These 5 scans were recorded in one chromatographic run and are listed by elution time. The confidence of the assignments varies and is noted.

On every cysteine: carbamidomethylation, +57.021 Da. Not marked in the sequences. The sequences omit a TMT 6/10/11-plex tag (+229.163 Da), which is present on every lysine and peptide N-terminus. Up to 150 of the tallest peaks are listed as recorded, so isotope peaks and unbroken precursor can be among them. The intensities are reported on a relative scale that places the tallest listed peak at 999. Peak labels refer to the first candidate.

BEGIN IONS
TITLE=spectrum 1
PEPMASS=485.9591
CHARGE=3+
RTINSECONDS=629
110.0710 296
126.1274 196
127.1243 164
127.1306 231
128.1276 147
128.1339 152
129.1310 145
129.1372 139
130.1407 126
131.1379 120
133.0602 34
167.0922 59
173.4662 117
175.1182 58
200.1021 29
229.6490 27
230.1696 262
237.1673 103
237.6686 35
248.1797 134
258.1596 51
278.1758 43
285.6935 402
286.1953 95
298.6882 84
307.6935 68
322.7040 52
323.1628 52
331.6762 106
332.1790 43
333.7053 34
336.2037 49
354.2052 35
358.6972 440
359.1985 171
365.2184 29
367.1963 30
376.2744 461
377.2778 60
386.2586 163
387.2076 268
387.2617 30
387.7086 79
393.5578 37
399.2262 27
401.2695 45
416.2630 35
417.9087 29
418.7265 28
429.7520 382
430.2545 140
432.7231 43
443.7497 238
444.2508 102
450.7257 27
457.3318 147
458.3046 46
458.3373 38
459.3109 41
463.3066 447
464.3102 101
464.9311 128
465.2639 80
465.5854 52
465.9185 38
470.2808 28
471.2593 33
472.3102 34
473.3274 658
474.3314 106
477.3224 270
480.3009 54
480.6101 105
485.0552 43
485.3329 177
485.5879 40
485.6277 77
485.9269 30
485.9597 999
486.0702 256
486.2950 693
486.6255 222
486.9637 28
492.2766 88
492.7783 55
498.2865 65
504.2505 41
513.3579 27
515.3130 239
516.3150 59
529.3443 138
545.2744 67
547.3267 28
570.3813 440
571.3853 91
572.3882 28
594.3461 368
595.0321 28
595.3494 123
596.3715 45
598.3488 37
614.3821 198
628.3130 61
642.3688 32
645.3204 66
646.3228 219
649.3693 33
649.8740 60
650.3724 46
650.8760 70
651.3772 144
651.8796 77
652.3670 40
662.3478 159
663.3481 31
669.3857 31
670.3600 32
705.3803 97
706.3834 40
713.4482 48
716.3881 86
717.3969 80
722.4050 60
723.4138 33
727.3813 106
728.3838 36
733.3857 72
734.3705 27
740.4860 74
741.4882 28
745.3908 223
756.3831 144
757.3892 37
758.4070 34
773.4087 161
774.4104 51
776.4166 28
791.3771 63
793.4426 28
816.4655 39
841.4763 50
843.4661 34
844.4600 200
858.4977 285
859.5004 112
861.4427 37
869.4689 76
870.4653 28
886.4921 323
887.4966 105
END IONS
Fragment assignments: [(126.1274, "tag reporter"), (127.1243, "tag reporter"), (127.1306, "tag reporter"), (128.1276, "tag reporter"), (128.1339, "tag reporter"), (129.1310, "tag reporter"), (129.1372, "tag reporter"), (130.1407, "tag reporter"), (131.1379, "tag reporter"), (230.1696, "whole tag"), (237.1673, "y2++"), (237.6686, "y2++ isotope"), (285.6935, "y3++"), (286.1953, "y3++ isotope"), (358.6972, "b4++"), (359.1985, "b4++ isotope"), (365.2184, "int(GLPP)"), (376.2744, "y1"), (377.2778, "y1 isotope"), (387.2076, "b5++"), (387.7086, "b5++ isotope"), (443.7497, "b6++"), (444.2508, "b6++ isotope"), (473.3274, "y2"), (474.3314, "y2 isotope"), (485.9597, "precursor+++"), (486.2950, "precursor+++ isotope"), (486.6255, "precursor+++ 2nd isotope"), (486.9637, "precursor+++ 3rd isotope"), (492.2766, "b7++"), (492.7783, "b7++ isotope"), (570.3813, "y3"), (571.3853, "y3 isotope"), (572.3882, "y3 2nd isotope"), (716.3881, "b4"), (717.3969, "b4 isotope"), (740.4860, "y5"), (741.4882, "y5 isotope"), (756.3831, "b5-NH3"), (757.3892, "b5-NH3 isotope"), (773.4087, "b5"), (774.4104, "b5 isotope"), (858.4977, "a6"), (859.5004, "a6 isotope"), (869.4689, "b6-NH3"), (870.4653, "b6-NH3 isotope"), (886.4921, "b6"), (887.4966, "b6 isotope")]
Best candidate: RNTDGLPPK
Confidence: 65%

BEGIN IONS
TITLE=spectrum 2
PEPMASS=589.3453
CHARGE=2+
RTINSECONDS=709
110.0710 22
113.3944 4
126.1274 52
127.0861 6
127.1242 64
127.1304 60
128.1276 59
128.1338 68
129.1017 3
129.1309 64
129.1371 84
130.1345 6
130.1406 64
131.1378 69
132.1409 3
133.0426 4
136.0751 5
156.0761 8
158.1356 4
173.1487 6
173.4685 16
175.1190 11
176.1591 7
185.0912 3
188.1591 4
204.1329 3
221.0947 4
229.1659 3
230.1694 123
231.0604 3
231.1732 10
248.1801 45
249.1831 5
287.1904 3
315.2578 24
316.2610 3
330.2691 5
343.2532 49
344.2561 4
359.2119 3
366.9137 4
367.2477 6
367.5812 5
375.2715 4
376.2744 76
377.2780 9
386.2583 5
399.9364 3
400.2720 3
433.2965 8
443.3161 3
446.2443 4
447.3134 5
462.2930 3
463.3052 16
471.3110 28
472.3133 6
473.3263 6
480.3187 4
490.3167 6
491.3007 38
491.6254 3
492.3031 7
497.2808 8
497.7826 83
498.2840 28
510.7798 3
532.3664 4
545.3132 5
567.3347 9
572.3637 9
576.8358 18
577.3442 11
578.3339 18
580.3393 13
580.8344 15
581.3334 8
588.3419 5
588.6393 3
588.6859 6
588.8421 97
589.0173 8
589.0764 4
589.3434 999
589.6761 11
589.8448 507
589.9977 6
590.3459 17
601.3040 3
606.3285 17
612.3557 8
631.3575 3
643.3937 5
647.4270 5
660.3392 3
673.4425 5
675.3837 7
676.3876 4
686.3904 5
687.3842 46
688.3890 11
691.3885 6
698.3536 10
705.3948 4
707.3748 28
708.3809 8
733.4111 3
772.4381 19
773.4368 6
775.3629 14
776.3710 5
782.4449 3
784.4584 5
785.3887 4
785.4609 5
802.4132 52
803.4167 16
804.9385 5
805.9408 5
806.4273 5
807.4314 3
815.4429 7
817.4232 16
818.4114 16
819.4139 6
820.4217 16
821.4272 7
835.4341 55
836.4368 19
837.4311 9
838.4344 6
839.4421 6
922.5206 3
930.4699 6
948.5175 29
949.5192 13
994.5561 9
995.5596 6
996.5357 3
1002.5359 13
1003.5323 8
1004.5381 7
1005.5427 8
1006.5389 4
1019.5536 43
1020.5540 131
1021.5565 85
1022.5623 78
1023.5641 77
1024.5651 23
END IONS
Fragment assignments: [(126.1274, "tag reporter"), (127.1242, "tag reporter"), (127.1304, "tag reporter"), (128.1276, "tag reporter"), (128.1338, "tag reporter"), (129.1309, "tag reporter"), (129.1371, "tag reporter"), (130.1345, "tag reporter"), (130.1406, "tag reporter"), (131.1378, "tag reporter"), (132.1409, "tag reporter isotope"), (230.1694, "whole tag"), (231.1732, "whole tag isotope"), (287.1904, "b1"), (376.2744, "y1"), (377.2780, "y1 isotope"), (400.2720, "b2"), (443.3161, "a3"), (471.3110, "b3"), (472.3133, "b3 isotope"), (491.3007, "y2"), (492.3031, "y2 isotope"), (578.3339, "y3"), (580.3393, "precursor-H2O++"), (580.8344, "precursor-NH3++"), (581.3334, "precursor-NH3++ isotope"), (589.3434, "precursor++"), (589.8448, "precursor++ isotope"), (590.3459, "precursor++ 2nd isotope"), (687.3842, "b5"), (688.3890, "b5 isotope"), (707.3748, "y4"), (708.3809, "y4 isotope"), (802.4132, "b6"), (803.4167, "b6 isotope")]
Best candidate: GIAESDK
Confidence: 80%

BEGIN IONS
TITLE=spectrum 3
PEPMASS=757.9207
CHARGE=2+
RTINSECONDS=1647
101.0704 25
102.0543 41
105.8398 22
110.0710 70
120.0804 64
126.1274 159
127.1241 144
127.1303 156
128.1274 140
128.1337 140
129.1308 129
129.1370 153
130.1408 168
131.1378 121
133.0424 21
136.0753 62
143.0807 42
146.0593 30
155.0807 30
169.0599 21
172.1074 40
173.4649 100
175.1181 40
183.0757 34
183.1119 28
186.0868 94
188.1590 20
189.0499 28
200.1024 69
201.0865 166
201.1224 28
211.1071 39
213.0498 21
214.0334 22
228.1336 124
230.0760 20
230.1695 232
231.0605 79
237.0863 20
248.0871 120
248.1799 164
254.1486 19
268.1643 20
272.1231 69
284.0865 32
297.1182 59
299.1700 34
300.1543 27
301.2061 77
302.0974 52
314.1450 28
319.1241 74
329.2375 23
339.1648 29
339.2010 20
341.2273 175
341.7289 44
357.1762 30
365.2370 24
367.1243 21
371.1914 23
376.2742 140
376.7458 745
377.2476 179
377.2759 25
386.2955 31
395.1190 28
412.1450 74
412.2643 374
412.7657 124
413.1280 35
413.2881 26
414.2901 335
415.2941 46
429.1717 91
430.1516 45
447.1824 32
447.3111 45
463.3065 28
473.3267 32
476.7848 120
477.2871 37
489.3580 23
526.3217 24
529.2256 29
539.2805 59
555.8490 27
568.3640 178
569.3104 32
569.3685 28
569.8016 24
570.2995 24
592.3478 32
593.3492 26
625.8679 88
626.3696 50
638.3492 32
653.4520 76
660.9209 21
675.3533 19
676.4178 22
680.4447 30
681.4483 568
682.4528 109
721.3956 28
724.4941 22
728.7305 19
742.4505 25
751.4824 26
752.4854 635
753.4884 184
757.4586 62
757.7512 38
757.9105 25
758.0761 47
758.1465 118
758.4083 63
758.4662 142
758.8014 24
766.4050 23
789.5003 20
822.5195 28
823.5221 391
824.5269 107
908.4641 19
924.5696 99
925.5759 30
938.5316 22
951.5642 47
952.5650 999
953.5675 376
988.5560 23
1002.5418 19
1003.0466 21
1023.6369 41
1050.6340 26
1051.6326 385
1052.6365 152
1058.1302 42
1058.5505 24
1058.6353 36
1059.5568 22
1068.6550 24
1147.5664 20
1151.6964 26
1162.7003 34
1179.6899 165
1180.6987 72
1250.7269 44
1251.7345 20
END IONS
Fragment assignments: nothing assigned
Best candidate: not identified

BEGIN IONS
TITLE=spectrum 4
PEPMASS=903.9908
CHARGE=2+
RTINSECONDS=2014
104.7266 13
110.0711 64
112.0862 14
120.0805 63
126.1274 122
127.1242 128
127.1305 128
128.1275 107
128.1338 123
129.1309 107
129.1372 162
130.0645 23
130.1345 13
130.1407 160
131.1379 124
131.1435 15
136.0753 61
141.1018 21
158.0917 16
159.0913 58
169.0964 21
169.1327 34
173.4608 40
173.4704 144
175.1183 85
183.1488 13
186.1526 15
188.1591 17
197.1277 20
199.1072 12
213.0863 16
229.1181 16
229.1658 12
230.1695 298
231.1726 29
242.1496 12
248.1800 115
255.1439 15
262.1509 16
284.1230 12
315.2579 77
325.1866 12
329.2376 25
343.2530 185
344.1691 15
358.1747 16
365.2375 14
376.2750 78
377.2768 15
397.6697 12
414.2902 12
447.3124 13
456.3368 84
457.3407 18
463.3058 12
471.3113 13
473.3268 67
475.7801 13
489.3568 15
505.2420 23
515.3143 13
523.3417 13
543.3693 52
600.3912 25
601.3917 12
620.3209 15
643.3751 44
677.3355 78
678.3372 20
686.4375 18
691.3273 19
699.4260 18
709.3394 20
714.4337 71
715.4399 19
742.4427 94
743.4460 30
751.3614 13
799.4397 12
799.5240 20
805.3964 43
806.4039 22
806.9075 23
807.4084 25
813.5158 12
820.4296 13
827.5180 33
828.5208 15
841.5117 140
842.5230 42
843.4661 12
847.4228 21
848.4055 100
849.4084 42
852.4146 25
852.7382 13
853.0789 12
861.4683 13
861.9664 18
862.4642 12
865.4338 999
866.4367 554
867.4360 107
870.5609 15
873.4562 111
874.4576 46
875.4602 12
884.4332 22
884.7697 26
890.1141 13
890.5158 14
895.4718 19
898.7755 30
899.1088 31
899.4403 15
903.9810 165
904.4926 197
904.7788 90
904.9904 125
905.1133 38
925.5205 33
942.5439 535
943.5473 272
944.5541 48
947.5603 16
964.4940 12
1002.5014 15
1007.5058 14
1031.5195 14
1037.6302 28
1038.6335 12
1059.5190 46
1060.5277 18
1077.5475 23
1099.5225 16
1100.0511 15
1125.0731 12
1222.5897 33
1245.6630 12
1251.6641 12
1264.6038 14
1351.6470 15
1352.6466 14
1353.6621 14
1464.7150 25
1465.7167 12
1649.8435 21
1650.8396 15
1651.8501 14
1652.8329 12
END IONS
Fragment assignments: [(112.0862, "immonium R-NH3"), (120.0805, "immonium F"), (126.1274, "tag reporter"), (127.1242, "tag reporter"), (127.1305, "tag reporter"), (128.1275, "tag reporter"), (128.1338, "tag reporter"), (129.1309, "tag reporter"), (129.1372, "tag reporter"), (130.1345, "tag reporter"), (130.1407, "tag reporter"), (131.1379, "tag reporter"), (131.1435, "tag reporter"), (136.0753, "immonium Y"), (158.0917, "y1-NH3"), (159.0913, "immonium W"), (175.1183, "y1"), (213.0863, "int(DP)"), (229.1181, "int(LD)"), (230.1695, "whole tag"), (231.1726, "whole tag isotope"), (315.2579, "a1"), (343.2530, "b1"), (344.1691, "y2-NH3"), (358.1747, "int(PPY)"), (456.3368, "b2"), (457.3407, "b2 isotope"), (505.2420, "int(PPYF)"), (543.3693, "b3"), (600.3912, "b4"), (601.3917, "b4 isotope"), (686.4375, "a5"), (691.3273, "int(PPYFW)"), (714.4337, "b5"), (715.4399, "b5 isotope"), (751.3614, "y5-NH3"), (799.5240, "a6"), (827.5180, "b6"), (828.5208, "b6 isotope"), (848.4055, "y6-NH3"), (849.4084, "y6-NH3 isotope"), (865.4338, "y6"), (866.4367, "y6 isotope"), (867.4360, "y6 2nd isotope"), (895.4718, "precursor-NH3++"), (925.5205, "b7-NH3"), (942.5439, "b7"), (943.5473, "b7 isotope"), (944.5541, "b7 2nd isotope"), (1264.6038, "y10"), (1351.6470, "y11"), (1352.6466, "y11 isotope"), (1464.7150, "y12"), (1465.7167, "y12 isotope")]
Best candidate: ILSGNLDPPYFWR
Confidence: 95%

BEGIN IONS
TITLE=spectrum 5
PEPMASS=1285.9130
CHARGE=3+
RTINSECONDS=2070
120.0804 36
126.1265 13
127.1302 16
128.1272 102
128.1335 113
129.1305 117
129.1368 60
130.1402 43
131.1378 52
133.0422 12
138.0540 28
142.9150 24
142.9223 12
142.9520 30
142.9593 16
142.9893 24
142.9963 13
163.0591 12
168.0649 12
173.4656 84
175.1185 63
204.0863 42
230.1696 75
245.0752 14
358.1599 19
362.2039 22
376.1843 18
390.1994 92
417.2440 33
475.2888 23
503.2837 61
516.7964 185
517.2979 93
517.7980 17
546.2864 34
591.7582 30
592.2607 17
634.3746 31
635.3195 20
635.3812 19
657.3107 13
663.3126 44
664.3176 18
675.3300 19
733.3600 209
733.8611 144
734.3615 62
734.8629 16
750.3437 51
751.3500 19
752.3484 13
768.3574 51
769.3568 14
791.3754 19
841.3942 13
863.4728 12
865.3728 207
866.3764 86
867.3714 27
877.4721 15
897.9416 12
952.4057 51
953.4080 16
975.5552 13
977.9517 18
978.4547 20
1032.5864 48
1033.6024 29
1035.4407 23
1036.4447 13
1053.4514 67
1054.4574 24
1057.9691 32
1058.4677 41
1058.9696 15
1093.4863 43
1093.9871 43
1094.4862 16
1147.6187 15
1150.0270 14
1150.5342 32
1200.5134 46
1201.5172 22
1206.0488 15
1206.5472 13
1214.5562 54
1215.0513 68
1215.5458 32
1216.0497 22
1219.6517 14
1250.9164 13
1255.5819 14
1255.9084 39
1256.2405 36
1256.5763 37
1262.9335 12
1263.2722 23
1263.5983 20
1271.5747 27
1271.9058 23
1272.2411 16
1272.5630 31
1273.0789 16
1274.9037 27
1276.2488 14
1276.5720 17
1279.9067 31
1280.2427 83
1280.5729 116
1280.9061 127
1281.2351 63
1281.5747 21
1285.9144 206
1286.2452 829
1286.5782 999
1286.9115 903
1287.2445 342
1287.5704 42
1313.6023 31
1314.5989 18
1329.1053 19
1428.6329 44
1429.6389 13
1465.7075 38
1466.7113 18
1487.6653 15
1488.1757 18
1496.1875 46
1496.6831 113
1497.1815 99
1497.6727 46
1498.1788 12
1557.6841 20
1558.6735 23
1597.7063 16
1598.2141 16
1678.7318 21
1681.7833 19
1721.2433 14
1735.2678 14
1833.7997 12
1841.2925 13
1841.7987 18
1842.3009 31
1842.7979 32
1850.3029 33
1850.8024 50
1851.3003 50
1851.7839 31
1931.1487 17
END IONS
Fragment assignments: nothing assigned
Best candidate: unknown

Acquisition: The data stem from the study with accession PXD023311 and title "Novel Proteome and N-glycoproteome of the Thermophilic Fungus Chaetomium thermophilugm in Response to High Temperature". The sample derives from Thermochaetoides thermophila. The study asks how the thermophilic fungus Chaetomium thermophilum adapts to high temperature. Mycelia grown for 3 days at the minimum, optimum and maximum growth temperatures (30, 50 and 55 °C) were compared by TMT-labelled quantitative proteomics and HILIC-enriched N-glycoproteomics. Sample details: strain: CGMCC 3.17990; material: mycelium; medium: CCM medium; time: 3 days growth; temperature: 30, 50 and 55 °C mixed in one TMT set; fraction: 9. Protein cleavage by trypsin. MS2 spectra: HCD, acquired on Q Exactive Plus.